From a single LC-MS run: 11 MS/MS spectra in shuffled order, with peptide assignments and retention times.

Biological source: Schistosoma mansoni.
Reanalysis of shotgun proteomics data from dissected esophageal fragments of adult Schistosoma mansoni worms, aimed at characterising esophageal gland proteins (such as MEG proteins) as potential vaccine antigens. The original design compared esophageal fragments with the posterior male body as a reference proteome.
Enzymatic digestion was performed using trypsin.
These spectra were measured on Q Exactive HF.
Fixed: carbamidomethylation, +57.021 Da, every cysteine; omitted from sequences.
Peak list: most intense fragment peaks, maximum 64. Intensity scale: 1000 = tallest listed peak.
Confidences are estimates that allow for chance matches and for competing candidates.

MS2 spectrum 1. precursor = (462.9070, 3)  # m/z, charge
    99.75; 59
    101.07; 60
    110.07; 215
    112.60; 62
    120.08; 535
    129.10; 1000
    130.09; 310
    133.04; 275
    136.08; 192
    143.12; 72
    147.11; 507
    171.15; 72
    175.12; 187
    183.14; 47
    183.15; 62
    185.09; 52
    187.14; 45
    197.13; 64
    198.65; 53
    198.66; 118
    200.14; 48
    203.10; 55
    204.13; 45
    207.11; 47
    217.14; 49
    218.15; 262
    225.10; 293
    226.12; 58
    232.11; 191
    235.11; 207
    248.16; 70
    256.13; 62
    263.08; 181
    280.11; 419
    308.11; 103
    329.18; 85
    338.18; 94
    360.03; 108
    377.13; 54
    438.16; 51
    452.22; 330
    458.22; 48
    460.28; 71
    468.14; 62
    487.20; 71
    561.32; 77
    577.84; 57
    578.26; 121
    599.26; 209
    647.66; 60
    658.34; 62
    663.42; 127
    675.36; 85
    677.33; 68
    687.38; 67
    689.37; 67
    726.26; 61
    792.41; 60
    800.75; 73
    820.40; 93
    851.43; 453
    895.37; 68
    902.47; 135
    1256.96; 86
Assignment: SHINM[Oxidation]INTLEAK
Certainty: 0.99
Competing matches: none in contention
Peak assignments: 129.10 = y1-H2O, 147.11 = y1, 452.22 = b4, 130.09 = y1-NH3, 225.10 = b2, 218.15 = y2, 110.07 = imm. H, 599.26 = b5, 338.18 = b3, 675.36 = y6, 329.18 = y3-H2O, 561.32 = y5, 460.28 = y4, 658.34 = y6-NH3, 458.22 = internal-NTLE, 200.14 = y2-H2O
Retention time: 30.9 min

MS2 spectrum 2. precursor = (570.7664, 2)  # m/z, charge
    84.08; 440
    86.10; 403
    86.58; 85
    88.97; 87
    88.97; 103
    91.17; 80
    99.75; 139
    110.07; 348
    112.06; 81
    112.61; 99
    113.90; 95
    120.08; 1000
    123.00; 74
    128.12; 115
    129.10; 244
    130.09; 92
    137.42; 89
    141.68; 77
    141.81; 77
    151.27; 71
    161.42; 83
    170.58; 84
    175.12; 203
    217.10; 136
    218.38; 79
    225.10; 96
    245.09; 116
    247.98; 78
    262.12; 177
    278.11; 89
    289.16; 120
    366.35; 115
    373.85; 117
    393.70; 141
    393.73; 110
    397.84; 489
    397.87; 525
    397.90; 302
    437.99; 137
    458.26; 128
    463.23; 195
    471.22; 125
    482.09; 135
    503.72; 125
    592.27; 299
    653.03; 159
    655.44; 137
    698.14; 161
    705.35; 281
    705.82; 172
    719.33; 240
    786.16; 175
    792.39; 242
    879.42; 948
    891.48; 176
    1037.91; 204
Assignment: FNSSLESSNR
Certainty: 0.99
Competing matches: none in contention
Peak assignments: 120.08 = imm. F, 879.42 = y8, 86.10 = imm. L/I, 592.27 = y5, 705.35 = y6, 792.39 = y7, 175.12 = y1, 463.23 = y4, 262.12 = b2, 289.16 = y2, 245.09 = b2-NH3
Retention time: 26.7 min

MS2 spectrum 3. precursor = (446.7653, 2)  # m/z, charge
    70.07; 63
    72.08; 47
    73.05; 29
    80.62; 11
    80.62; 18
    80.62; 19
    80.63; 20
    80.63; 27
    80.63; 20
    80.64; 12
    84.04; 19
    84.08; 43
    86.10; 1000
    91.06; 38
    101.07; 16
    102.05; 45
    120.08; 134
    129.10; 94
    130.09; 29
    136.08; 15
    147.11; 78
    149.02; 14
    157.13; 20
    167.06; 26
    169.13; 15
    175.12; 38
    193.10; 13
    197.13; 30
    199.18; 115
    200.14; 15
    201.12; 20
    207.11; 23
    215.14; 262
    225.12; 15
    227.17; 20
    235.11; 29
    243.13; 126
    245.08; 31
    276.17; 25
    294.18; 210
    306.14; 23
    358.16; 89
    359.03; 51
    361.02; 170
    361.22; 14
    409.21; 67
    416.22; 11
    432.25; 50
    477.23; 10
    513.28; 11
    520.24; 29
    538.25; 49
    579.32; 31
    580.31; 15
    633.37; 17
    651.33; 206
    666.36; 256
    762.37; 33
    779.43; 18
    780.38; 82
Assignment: LLSFAVSR
Certainty: 0.99
Competing matches: none in contention
Peak assignments: 86.10 = imm. L/I, 666.36 = y6, 120.08 = imm. F, 199.18 = a2, 432.25 = y4, 72.08 = imm. V, 175.12 = y1, 579.32 = y5, 235.11 = internal-SF, 306.14 = internal-SFA, 207.11 = internal-SF-CO, 227.17 = b2, 201.12 = internal-LS, 779.43 = y7, 361.22 = y3
Retention time: 48.3 min

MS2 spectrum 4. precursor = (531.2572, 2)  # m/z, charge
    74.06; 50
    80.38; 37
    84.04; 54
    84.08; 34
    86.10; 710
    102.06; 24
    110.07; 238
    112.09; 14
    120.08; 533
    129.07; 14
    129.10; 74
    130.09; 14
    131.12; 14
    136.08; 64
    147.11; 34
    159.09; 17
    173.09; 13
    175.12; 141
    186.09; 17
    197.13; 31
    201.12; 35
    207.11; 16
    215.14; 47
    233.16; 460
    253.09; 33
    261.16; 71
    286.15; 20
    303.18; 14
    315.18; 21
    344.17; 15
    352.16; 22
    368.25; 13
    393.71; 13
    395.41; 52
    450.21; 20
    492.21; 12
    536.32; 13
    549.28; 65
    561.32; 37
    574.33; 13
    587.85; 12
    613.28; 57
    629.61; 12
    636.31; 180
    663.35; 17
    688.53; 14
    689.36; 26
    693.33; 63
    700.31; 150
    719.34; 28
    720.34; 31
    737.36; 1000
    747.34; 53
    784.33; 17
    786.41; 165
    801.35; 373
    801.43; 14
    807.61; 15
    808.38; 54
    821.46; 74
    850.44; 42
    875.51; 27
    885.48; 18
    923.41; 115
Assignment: FITSYM[Oxidation]QR
Certainty: 0.99
Competing matches: none in contention
Peak assignments: 737.36 = y6-CH4SO, 86.10 = imm. L/I, 120.08 = imm. F, 233.16 = a2, 801.35 = y6, 636.31 = y5-CH4SO, 700.31 = y5, 175.12 = y1, 261.16 = b2, 549.28 = y4-CH4SO, 136.08 = imm. Y, 613.28 = y4, 84.04 = imm. Q-NH3, 74.06 = imm. T, 215.14 = internal-IT, 850.44 = y7-CH4SO, 197.13 = internal-IT-H2O, 286.15 = y2-NH3, 450.21 = y3, 784.33 = y6-NH3, 112.09 = imm. R-NH3, 303.18 = y2
Looks chimeric with: QIIVDHVPDDGVKR (3+, m/z 530.96): 574.33 = y5, 689.36 = y6, 786.41 = y7, 885.48 = y8
Retention time: 34.1 min

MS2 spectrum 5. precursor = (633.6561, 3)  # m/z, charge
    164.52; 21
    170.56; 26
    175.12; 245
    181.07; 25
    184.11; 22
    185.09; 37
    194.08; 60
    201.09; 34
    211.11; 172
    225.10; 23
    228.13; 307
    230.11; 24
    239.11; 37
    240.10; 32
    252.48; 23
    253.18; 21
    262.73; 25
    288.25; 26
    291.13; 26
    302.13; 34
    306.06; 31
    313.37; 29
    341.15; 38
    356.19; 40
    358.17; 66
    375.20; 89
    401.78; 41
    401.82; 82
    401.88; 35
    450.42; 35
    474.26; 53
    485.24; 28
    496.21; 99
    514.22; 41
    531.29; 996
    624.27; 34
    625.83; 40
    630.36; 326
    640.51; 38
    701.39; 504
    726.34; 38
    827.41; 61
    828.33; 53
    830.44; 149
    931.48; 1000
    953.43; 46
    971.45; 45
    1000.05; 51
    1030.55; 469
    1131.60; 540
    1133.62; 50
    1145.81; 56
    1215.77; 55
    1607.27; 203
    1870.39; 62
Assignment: VQQTSSHTVTEAVGVAER
Certainty: 0.99
Competing matches: none in contention
Peak assignments: 931.48 = y9, 531.29 = y5, 1131.60 = y11, 701.39 = y7, 1030.55 = y10, 630.36 = y6, 228.13 = b2, 175.12 = y1, 211.11 = b2-NH3, 830.44 = y8, 375.20 = y3, 358.17 = y3-NH3, 827.41 = y16-H2O^2, 474.26 = y4, 356.19 = b3, 625.83 = y12-H2O^2, 239.11 = internal-HT, 302.13 = internal-TEA, 201.09 = internal-EA, 230.11 = internal-QT, 225.10 = internal-SH
Retention time: 33.6 min

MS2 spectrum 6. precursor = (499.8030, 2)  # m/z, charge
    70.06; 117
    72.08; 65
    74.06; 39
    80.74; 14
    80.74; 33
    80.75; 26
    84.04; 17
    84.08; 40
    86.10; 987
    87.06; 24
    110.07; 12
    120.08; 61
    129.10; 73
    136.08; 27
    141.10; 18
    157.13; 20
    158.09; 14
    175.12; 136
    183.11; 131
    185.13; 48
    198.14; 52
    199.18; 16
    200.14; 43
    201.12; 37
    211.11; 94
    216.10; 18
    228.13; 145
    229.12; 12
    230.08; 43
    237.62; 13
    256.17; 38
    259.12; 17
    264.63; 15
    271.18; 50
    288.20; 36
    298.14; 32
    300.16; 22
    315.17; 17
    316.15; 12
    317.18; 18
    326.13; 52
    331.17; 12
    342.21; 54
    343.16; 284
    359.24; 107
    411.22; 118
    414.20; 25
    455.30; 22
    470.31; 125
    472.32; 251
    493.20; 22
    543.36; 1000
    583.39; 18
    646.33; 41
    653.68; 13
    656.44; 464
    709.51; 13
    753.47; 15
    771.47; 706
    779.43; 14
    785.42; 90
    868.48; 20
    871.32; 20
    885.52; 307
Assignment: LNDIALAIR
Certainty: 0.99
Competing matches: none in contention
Peak assignments: 543.36 = y5, 86.10 = imm. L/I, 771.47 = y7, 656.44 = y6, 885.52 = y8, 343.16 = b3, 472.32 = y4, 228.13 = b2, 175.12 = y1, 359.24 = y3, 211.11 = b2-NH3, 342.21 = y3-NH3, 326.13 = b3-NH3, 271.18 = y2-NH3, 185.13 = internal-IA, 230.08 = internal-ND, 200.14 = a2, 256.17 = internal-ALA, 201.12 = internal-DI-CO, 288.20 = y2, 414.20 = internal-NDIA, 87.06 = imm. N, 455.30 = y4-NH3, 300.16 = internal-DIA, 868.48 = y8-NH3, 157.13 = internal-IA-CO, 315.17 = a3, 753.47 = y7-H2O, 158.09 = y1-NH3, 229.12 = internal-DI
Retention time: 50.2 min

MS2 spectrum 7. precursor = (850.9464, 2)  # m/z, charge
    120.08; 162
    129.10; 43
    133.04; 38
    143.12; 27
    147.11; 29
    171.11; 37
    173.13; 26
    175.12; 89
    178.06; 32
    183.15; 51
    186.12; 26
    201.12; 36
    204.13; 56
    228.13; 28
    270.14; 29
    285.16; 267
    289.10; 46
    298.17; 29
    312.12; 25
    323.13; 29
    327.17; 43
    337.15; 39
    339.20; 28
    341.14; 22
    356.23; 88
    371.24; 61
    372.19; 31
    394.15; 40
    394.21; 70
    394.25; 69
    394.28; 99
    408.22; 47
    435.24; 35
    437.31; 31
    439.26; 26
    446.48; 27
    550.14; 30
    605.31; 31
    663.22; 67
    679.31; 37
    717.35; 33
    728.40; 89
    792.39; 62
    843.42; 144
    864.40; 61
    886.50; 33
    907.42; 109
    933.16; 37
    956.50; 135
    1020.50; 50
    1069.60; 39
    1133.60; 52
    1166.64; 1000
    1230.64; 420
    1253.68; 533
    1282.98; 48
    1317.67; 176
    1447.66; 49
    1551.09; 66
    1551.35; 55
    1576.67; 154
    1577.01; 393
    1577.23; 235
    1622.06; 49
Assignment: LGNVSPLLDIEDLM[Oxidation]R
Certainty: 0.99
Competing matches: none in contention
Peak assignments: 1166.64 = y10-CH4SO, 1253.68 = y11-CH4SO, 1230.64 = y10, 285.16 = b3, 1317.67 = y11, 843.42 = y7-CH4SO, 956.50 = y8-CH4SO, 907.42 = y7, 728.40 = y6-CH4SO, 175.12 = y1, 792.39 = y6, 371.24 = y3-CH4SO, 1020.50 = y8, 679.31 = y5, 171.11 = b2, 435.24 = y3, 298.17 = internal-SPL, 143.12 = a2, 439.26 = internal-PLLD
Retention time: 71.5 min

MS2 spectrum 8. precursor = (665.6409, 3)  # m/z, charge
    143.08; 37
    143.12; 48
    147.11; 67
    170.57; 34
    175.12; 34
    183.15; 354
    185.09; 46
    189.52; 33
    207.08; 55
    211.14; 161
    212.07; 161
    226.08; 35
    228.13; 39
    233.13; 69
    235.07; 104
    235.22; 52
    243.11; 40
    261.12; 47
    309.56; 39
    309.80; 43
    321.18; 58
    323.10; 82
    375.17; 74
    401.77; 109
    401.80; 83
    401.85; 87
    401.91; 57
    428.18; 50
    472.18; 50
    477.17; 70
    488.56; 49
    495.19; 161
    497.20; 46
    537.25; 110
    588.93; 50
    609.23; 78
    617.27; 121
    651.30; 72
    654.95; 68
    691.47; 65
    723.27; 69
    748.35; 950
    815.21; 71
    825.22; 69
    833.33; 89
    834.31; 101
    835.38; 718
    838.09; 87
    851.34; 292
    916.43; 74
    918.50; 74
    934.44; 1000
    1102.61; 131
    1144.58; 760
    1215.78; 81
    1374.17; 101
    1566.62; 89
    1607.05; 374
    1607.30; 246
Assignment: M[Oxidation]SPYNNQPIVSPNTDSSK
Certainty: 0.99
Competing matches: none in contention
Peak assignments: 934.44 = y9, 748.35 = y7, 1144.58 = y11, 835.38 = y8, 183.15 = internal-PI-CO, 851.34 = b7, 211.14 = internal-PI, 495.19 = b4, 617.27 = internal-PYNNQ, 537.25 = y5, 235.07 = b2, 834.31 = b7-NH3, 833.33 = b7-H2O, 609.23 = b5, 375.17 = internal-PYN, 916.43 = y9-H2O, 651.30 = y6, 477.17 = b4-H2O, 233.13 = internal-PY-CO, 723.27 = b6, 147.11 = y1, 321.18 = y3, 207.08 = a2, 428.18 = internal-PNTD, 261.12 = internal-PY, 185.09 = internal-SP, 243.11 = internal-NQ
Retention time: 36.4 min

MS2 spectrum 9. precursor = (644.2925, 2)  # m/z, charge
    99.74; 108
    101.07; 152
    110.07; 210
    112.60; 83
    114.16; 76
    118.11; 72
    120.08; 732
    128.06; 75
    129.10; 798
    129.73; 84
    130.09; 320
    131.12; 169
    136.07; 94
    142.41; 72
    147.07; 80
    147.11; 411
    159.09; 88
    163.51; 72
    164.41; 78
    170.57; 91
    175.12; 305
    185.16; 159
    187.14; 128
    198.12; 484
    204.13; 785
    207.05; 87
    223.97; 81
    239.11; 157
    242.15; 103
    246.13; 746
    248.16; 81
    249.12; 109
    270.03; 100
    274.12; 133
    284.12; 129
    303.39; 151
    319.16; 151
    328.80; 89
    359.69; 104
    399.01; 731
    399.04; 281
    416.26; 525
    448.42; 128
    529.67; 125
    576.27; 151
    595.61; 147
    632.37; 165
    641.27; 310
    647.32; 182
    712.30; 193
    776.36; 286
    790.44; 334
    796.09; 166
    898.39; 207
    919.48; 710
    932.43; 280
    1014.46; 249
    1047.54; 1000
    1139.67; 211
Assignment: CLTHEAWADGK
Certainty: 0.99
Competing matches: none in contention
Peak assignments: 129.10 = y1-H2O, 204.13 = y2, 246.13 = a2, 147.11 = y1, 130.09 = y1-NH3, 641.27 = b5, 776.36 = y7, 1014.46 = y9, 110.07 = imm. H, 898.39 = b7, 712.30 = b6, 647.32 = y6, 319.16 = y3, 576.27 = y5, 274.12 = b2, 159.09 = imm. W
Looks chimeric with: IQQEASGTSVLR (2+, m/z 644.85): 175.12 = y1, 242.15 = b2, 632.37 = y6, 790.44 = y8, 919.48 = y9, 1047.54 = y10
Retention time: 30.8 min

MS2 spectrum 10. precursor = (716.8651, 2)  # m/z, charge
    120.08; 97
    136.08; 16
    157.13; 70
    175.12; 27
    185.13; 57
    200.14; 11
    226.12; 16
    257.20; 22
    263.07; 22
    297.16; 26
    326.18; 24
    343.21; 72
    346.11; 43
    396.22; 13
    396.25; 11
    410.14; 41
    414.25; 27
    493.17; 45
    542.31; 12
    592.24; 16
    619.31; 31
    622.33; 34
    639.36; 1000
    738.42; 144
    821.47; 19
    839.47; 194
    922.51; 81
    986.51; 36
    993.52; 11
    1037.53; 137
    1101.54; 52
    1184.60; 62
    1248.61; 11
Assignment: ALFDM[Oxidation]TVPQAPAR
Certainty: 0.99
Competing matches: none in contention
Peak assignments: 639.36 = y6, 839.47 = y8, 738.42 = y7, 1037.53 = y10-CH4SO, 120.08 = imm. F, 922.51 = y9-CH4SO, 343.21 = y3, 157.13 = a2, 1184.60 = y11-CH4SO, 185.13 = b2, 1101.54 = y10, 410.14 = internal-FDM[Oxidation], 986.51 = y9, 622.33 = y6-NH3, 414.25 = y4, 175.12 = y1, 297.16 = internal-PQA, 326.18 = y3-NH3, 263.07 = internal-DM[Oxidation], 821.47 = y8-H2O, 226.12 = internal-PQ, 396.22 = internal-VPQA, 542.31 = y5, 1248.61 = y11
Retention time: 50.0 min

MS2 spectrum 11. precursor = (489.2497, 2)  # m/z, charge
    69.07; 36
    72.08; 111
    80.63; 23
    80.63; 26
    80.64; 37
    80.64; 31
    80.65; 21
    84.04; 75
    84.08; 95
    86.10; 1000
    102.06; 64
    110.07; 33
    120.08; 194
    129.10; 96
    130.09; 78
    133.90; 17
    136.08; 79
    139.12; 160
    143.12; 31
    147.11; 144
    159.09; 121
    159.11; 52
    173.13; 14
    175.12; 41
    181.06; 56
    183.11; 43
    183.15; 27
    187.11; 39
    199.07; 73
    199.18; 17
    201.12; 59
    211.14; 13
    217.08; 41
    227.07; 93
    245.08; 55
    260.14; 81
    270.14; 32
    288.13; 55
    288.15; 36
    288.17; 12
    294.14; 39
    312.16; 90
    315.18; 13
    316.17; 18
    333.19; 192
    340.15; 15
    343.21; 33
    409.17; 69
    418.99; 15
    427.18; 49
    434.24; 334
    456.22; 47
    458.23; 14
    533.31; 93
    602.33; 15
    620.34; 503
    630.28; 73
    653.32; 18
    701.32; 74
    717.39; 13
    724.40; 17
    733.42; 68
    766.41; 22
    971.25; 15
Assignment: EDISVTWK
Certainty: 0.99
Competing matches: none in contention
Peak assignments: 86.10 = imm. L/I, 620.34 = y5, 434.24 = y3, 333.19 = y2, 147.11 = y1, 159.09 = imm. W, 72.08 = imm. V, 129.10 = y1-H2O, 84.08 = imm. K-NH3, 227.07 = b2-H2O, 533.31 = y4, 260.14 = internal-TW-CO, 130.09 = y1-NH3, 84.04 = imm. E-H2O, 733.42 = y6, 102.06 = a1, 201.12 = internal-IS, 245.08 = b2, 288.13 = internal-TW, 159.11 = internal-SV-CO, 427.18 = b4-H2O, 183.11 = internal-IS-H2O, 217.08 = a2, 187.11 = internal-SV, 288.15 = internal-SVT, 270.14 = internal-SVT-H2O, 316.17 = y2-NH3, 340.15 = b3-H2O, 602.33 = y5-H2O, 173.13 = internal-IS-CO, 315.18 = y2-H2O
Retention time: 45.3 min